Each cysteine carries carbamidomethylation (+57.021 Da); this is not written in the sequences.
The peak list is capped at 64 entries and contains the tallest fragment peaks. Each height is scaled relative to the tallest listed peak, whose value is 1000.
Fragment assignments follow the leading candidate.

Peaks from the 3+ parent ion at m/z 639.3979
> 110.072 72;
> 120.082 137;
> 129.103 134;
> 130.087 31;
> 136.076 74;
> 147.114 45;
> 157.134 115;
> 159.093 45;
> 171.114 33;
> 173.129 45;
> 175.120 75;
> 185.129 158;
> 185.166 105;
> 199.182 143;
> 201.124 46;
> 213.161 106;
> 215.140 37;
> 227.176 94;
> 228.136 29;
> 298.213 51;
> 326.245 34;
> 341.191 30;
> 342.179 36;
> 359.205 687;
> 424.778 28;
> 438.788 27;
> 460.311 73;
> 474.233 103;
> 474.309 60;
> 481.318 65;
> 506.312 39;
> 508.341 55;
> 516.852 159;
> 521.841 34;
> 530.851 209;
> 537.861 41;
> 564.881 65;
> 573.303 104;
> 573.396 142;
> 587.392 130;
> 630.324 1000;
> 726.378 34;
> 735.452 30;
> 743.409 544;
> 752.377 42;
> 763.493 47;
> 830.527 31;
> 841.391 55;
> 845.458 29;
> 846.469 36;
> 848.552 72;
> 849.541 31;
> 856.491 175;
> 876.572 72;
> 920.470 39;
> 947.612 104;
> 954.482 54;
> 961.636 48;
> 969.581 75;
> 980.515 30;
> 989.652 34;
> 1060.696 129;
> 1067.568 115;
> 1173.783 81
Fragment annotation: 175.120 is y1 +R | 359.205 is y3 +PS | 474.233 is y4 +D | 573.303 is y5 +V | 630.324 is y6 +G | 743.409 is y7 +L | 856.491 is y8 +L | 969.581 is y9 +L | 185.129 is b2 +LA | 298.213 is b3 +L | 506.312 is b5 +AH | 735.452 is b7 +KT | 424.778 is b8++ +L | 947.612 is b9 +V | 474.309 is b9++ | 1060.696 is b10 +L | 530.851 is b10++ | 1173.783 is b11 +L | 587.392 is b11++ | 341.191 is y3-H2O | 342.179 is y3-NH3 | 726.378 is y7-NH3 | 830.527 is b8-H2O | 521.841 is b10-H2O++ | 157.134 is a2 | 171.114 is LG internal | 185.166 is LV-CO internal | 199.182 is LL-CO internal | 213.161 is LV internal | 215.140 is TL internal | 227.176 is LL internal | 326.245 is LVL internal | 110.072 is Imm-H
Ranking:
1. LALAHKTLVLLLGVDPSR	0.99
Cleavages seen: 13 of 17; Protein: Serine/threonine-protein kinase mTOR (MTOR, P42345); Position in protein: 1666-1683; Observed mass: 1915.172 Da

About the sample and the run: The sample originates from Homo sapiens. Proteins were proteolysed with trypsin. The fragments were produced by HCD.